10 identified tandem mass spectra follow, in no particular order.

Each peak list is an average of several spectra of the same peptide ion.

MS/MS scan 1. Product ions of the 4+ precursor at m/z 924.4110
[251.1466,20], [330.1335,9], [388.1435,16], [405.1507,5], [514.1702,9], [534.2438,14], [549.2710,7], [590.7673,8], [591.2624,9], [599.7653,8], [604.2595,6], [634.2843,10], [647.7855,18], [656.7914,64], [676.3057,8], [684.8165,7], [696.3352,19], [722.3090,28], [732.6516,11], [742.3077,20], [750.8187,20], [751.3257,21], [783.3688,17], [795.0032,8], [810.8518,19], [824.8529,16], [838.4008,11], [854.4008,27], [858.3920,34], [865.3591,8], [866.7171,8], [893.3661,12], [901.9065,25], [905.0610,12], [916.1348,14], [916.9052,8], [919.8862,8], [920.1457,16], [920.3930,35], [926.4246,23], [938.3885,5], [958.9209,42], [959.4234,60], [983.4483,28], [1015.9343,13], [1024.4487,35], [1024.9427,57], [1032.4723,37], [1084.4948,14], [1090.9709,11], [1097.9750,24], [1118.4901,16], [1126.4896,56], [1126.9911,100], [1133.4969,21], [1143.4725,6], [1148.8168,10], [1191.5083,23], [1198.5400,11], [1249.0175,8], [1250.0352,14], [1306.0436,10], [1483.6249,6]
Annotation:
y_7: 838.4008
y_16++: 858.3920
y_17++: 901.9065
y_18++: 958.9209
y_19++: 1024.4487
y_20++: 1097.9750
y_21++: 1126.4896
y_21+++: 751.3257
y_22+++: 795.0032
y_23++: 1249.0175
y_24++: 1306.0436
y_33+++: 1148.8168
b_2: 251.1466
b_6: 549.2710
b_7: 696.3352
b_8: 783.3688
b_9: 854.4008
b_10: 983.4483
b_11: 1084.4948
b_12: 1198.5400
b_12++: 599.7653
b_13++: 656.7914
b_14++: 722.3090
b_15++: 750.8187
y_11-H2O: 1133.4969
y_19-NH3++: 1015.9343
b_12-H2O++: 590.7673
b_12-NH3++: 591.2624
b_13-H2O++: 647.7855
b_15-NH3: 1483.6249
b_15-NH3++: 742.3077
b_18-NH3++: 938.3885
precursor-H2O++++: 919.8862
precursor-NH3++++: 920.1457
internal TNN: 330.1335
precursor-NH3++++ isotope: 920.3930
y_18++ isotope: 959.4234
y_19++ isotope: 1024.9427
y_21++ isotope: 1126.9911
Call: HLPGGSFSAETNNMGFMNSPAQMHQGGAGTNYQQK
Match probability: 90%
Next best: none in contention

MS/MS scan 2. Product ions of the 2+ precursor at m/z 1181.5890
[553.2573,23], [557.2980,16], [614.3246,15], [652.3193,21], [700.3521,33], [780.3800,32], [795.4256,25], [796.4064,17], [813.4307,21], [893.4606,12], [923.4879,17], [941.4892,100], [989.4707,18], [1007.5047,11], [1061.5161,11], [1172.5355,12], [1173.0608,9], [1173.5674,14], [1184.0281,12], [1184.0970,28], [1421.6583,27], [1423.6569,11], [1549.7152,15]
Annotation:
y_4: 553.2573
y_5: 652.3193
y_6: 780.3800
y_7: 893.4606
y_8: 1007.5047
y_12: 1421.6583
y_13: 1549.7152
b_9: 700.3521
b_10: 813.4307
b_11: 941.4892
b_10-H2O: 795.4256
b_11-H2O: 923.4879
precursor-NH3++: 1173.0608
precursor-NH3++ isotope: 1173.5674
Call: GVSAAAVGSLQPGMENLQVQDYK
Match probability: 90%
Next best: none in contention

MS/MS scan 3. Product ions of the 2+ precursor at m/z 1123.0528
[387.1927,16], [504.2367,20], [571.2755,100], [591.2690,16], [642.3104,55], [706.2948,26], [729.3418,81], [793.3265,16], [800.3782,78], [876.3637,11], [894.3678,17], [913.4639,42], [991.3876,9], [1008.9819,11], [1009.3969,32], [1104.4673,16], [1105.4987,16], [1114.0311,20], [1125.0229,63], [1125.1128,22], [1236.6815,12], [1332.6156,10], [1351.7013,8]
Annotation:
y_3: 387.1927
y_5: 571.2755
y_6: 642.3104
y_7: 729.3418
y_8: 800.3782
y_9: 913.4639
y_12: 1236.6815
y_13: 1351.7013
y_19++: 1008.9819
b_4: 504.2367
b_5: 591.2690
b_6: 706.2948
b_7: 793.3265
b_8: 894.3678
b_9: 1009.3969
b_12: 1332.6156
b_8-H2O: 876.3637
b_9-H2O: 991.3876
b_10-H2O: 1104.4673
precursor-H2O++: 1114.0311
Call: LDFQSDSTDLPILASAPSPDR
Match probability: 99%
Next best: none in contention

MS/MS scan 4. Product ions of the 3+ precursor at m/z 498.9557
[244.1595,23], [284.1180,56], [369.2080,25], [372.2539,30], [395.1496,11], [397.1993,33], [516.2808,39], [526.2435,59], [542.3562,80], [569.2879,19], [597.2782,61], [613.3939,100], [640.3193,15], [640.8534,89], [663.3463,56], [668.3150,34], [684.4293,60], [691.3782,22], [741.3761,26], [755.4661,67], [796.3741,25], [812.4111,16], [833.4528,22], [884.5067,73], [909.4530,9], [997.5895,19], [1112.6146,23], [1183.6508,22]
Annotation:
y_2: 244.1595
y_3: 372.2539
y_5: 542.3562
y_6: 613.3939
y_7: 684.4293
y_8: 755.4661
y_9: 884.5067
y_10: 997.5895
y_11: 1112.6146
y_12: 1183.6508
y_13++: 640.8534
y_14++: 691.3782
internal PAD: 284.1180
internal PADI: 397.1993
internal PADIE: 526.2435
internal PADIEA: 597.2782
Call: ITPADIEAAAGIKPK
Match probability: 99%
Next best: none in contention

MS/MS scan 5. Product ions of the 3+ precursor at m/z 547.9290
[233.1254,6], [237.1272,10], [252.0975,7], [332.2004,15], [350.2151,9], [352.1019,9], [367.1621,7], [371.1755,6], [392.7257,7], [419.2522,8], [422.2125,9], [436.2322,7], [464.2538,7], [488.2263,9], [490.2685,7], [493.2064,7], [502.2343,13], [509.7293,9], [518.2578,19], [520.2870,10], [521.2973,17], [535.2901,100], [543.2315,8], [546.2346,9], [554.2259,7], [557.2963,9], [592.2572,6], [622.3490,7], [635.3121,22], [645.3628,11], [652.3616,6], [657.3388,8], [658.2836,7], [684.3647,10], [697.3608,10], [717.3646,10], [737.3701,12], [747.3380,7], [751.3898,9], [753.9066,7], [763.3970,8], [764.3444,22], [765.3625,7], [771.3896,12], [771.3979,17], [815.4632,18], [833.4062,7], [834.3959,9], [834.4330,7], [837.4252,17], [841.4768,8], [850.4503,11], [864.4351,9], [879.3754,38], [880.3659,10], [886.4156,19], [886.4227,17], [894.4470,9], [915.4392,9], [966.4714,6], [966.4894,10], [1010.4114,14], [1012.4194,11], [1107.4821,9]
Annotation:
y_3: 419.2522
y_4: 520.2870
y_5: 635.3121
y_6: 764.3444
y_7: 879.3754
y_8: 1010.4114
y_9: 1107.4821
y_9++: 554.2259
y_13+++: 502.2343
b_2: 237.1272
b_3: 350.2151
b_4: 464.2538
b_5: 535.2901
b_7: 763.3970
y_6-NH3: 747.3380
b_3-H2O: 332.2004
b_5-NH3: 518.2578
y_7 isotope: 880.3659
Call: HVLNAPMDEDTLMR
Match probability: 99%
Next best: none in contention

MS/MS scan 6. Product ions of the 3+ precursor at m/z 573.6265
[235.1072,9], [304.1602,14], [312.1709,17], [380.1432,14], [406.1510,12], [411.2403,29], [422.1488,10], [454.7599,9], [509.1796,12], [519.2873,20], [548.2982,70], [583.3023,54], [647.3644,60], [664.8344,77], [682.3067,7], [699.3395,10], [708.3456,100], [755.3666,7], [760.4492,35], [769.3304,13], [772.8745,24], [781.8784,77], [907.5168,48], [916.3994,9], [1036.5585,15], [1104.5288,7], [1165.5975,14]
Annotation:
y_2: 312.1709
y_3: 411.2403
y_4: 548.2982
y_5: 647.3644
y_6: 760.4492
y_7: 907.5168
y_8: 1036.5585
y_9: 1165.5975
y_9++: 583.3023
y_10++: 664.8344
y_11++: 708.3456
y_12++: 781.8784
b_3: 304.1602
b_13++: 772.8745
y_11-H2O++: 699.3395
internal FS: 235.1072
internal SYE: 380.1432
internal EEF: 406.1510
internal YEE: 422.1488
internal SYEE: 509.1796
Call: GVFSYEEFLVHVHR
Match probability: 99%
Next best: none in contention

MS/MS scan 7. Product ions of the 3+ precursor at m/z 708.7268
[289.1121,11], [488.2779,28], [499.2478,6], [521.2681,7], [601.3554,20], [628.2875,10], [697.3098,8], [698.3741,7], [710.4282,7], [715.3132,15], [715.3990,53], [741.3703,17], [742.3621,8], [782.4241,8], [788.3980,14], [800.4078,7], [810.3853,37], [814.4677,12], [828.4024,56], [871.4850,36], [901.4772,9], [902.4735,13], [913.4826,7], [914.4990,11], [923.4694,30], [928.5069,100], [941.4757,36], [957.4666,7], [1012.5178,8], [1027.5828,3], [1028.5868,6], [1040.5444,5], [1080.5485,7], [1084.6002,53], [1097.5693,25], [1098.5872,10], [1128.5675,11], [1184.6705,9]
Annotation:
y_4: 488.2779
y_5: 601.3554
y_6: 715.3990
y_7: 814.4677
y_8: 871.4850
y_9: 928.5069
y_10: 1027.5828
y_11: 1084.6002
b_5: 499.2478
b_7: 741.3703
b_8: 828.4024
b_9: 941.4757
b_10: 1040.5444
b_11: 1097.5693
y_6-NH3: 698.3741
b_8-H2O: 810.3853
b_9-H2O: 923.4694
b_11-NH3: 1080.5485
a_8: 800.4078
a_9: 913.4826
internal NSS: 289.1121
internal PNSSLE: 628.2875
b_7 isotope: 742.3621
b_11 isotope: 1098.5872
Call: IPNSSLESIVGVGGVNLAEIR
Match probability: 99%
Next best: none in contention

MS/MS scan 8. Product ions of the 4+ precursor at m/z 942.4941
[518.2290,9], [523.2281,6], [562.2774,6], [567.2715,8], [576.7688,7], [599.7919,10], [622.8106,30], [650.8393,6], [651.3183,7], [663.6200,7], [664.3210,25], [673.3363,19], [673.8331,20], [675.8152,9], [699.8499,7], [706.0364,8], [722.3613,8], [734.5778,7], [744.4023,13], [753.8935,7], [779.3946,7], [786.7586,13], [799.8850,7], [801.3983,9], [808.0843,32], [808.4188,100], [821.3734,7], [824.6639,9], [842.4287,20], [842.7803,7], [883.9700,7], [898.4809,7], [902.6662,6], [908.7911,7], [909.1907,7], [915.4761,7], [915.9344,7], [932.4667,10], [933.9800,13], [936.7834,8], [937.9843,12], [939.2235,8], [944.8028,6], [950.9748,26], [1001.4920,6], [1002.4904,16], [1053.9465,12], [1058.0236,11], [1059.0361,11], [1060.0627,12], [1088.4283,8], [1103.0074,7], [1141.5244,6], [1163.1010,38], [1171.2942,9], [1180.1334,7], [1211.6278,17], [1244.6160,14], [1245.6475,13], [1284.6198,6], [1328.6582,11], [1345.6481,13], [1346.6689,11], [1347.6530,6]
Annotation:
y_4: 518.2290
y_6: 744.4023
y_15++: 915.4761
y_16++: 950.9748
y_17++: 1001.4920
y_18++: 1058.0236
y_20++: 1163.1010
y_21++: 1211.6278
y_21+++: 808.0843
b_9: 1002.4904
b_11: 1244.6160
b_11++: 622.8106
b_12: 1345.6481
b_12++: 673.3363
b_17++: 933.9800
y_14-NH3++: 842.4287
b_12-H2O++: 664.3210
b_24-H2O++: 1346.6689
precursor-H2O++++: 937.9843
b_12++ isotope: 673.8331
Call: IFEFLHGSALETPPIITAENC(+57.02)QQILTVLLHSM(+15.99)K
Match probability: 90%
Next best: none in contention

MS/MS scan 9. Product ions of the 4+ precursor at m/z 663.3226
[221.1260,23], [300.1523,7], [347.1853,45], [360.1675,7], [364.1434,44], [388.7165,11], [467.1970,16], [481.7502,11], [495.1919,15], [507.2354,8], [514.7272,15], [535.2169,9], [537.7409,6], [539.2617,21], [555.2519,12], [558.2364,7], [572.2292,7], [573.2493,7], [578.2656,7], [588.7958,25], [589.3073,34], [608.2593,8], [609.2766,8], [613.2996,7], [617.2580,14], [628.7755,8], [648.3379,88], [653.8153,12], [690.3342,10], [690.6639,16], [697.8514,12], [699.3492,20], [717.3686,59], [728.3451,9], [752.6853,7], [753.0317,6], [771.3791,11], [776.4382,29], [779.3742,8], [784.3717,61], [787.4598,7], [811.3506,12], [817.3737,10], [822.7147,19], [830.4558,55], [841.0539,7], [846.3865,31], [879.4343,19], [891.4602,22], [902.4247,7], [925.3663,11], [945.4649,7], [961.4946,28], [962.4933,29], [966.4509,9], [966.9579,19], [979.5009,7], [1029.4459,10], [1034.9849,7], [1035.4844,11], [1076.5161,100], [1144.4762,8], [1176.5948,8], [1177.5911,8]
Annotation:
y_5: 648.3379
y_6: 776.4382
y_6++: 388.7165
y_7: 891.4602
y_8: 962.4933
y_8++: 481.7502
y_9++: 539.2617
y_10: 1176.5948
y_10++: 588.7958
y_12++: 697.8514
y_13++: 771.3791
y_15++: 902.4247
y_17++: 966.4509
y_18++: 1034.9849
y_18+++: 690.3342
y_19+++: 728.3451
y_21+++: 784.3717
y_22+++: 822.7147
y_23+++: 846.3865
b_3: 300.1523
b_7++: 360.1675
b_11++: 555.2519
b_12++: 628.7755
y_8-NH3: 945.4649
y_11-NH3++: 653.8153
y_10++ isotope: 589.3073
y_18+++ isotope: 690.6639
y_17++ isotope: 966.9579
y_18++ isotope: 1035.4844
y_10 isotope: 1177.5911
Call: LADPANHGAFDFAFVDADKPNYVR
Match probability: 99%
Next best: none in contention

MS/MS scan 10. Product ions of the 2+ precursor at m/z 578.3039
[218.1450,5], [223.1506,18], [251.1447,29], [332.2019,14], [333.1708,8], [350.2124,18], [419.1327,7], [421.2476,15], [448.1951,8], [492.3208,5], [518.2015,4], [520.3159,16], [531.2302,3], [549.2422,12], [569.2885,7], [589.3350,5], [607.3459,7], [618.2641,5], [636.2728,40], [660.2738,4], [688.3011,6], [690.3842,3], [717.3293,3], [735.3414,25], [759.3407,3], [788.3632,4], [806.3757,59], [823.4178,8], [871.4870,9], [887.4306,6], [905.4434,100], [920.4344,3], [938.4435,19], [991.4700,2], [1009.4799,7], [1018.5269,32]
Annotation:
y_2: 218.1450
y_3: 333.1708
y_4: 448.1951
y_5: 549.2422
y_6: 636.2728
y_7: 735.3414
y_8: 806.3757
y_9: 905.4434
y_10: 1018.5269
b_2: 251.1447
b_3: 350.2124
b_4: 421.2476
b_5: 520.3159
b_6: 607.3459
b_8: 823.4178
b_9: 938.4435
b_10: 1009.4799
y_5-H2O: 531.2302
y_6-H2O: 618.2641
y_7-H2O: 717.3293
y_8-H2O: 788.3632
y_9-H2O: 887.4306
b_3-H2O: 332.2019
b_6-H2O: 589.3350
b_7-H2O: 690.3842
b_9-H2O: 920.4344
b_10-H2O: 991.4700
a_2: 223.1506
a_5: 492.3208
precursor-H2O++: 569.2885
internal STDD: 419.1327
Call: HLVAVSTDDAK
Match probability: 99%
Next best: none in contention

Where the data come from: Source species: Zea mays. Acquired with CID fragmentation.